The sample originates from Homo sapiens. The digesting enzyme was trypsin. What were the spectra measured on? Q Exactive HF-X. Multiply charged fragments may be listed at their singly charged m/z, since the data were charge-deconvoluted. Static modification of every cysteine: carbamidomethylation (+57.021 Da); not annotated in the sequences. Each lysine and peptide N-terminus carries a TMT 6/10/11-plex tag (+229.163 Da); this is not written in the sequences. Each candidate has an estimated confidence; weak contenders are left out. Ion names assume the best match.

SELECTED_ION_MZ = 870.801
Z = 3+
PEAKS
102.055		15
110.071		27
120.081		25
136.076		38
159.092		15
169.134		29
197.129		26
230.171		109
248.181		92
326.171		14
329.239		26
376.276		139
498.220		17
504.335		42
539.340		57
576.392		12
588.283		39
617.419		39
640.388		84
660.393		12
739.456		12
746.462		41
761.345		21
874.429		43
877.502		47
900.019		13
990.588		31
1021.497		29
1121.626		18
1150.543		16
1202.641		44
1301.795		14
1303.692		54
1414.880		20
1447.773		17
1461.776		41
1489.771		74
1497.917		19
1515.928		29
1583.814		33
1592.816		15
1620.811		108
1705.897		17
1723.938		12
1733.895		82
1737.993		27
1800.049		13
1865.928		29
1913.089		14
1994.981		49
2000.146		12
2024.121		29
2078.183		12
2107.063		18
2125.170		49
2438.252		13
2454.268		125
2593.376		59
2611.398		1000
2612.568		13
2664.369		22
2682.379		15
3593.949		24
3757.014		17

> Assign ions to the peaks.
[(376.276, "y1"), (504.335, "y2"), (617.419, "y3"), (746.462, "y4"), (877.502, "y5"), (990.588, "y6"), (1121.626, "y7"), (588.283, "b3"), (1202.641, "b6"), (1303.692, "b7"), (1489.771, "b8"), (1620.811, "b9"), (1733.895, "b10"), (2107.063, "b13"), (1461.776, "a8"), (1592.816, "a9"), (1705.897, "a10"), (102.055, "imm. E"), (159.092, "imm. W"), (230.171, "tag ion")]

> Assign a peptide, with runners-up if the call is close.
ENDKQETWMLMELQK
Certainty: very strong
Other contenders: none found

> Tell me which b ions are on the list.
b3, b6, b7, b8, b9, b10 and b13.

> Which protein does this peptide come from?
Desmoplakin (DSP, P15924), residues 660 to 674.